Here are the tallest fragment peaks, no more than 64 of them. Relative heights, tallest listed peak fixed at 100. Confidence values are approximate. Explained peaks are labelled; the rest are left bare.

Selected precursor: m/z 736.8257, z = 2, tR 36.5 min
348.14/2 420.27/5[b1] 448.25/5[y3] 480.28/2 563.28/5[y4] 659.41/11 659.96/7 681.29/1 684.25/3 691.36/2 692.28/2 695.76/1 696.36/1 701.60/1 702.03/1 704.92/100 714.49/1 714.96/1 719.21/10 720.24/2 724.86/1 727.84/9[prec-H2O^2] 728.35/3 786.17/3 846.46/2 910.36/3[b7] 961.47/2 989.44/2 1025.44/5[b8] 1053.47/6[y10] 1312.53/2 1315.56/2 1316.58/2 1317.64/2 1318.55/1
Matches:
#1 (tmtpro)-DGGM(ox)GGDDLC(cam)R (prob. 90%)
Formula: C50[13C]7H94N16[15N]2O23S2; Monoisotopic mass: 1471.6356 Da; Explained intensity: 18%; Bonds covered: 3 of 10; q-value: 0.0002; Measured neutral mass: 1471.637 Da; Order not fixed by the main ion series: G2-D7, L9-R11

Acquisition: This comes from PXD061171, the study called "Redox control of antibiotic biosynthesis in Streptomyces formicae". Source organism: Streptomyces formicae. Sample conditions: material: whole-cell biomass; medium: SFM agar; time: 5 days growth. The digestion used trypsin. Tandem mass spectra were obtained on Orbitrap Eclipse by means of CID fragmentation. Fragment tolerance: 0.5 m/z.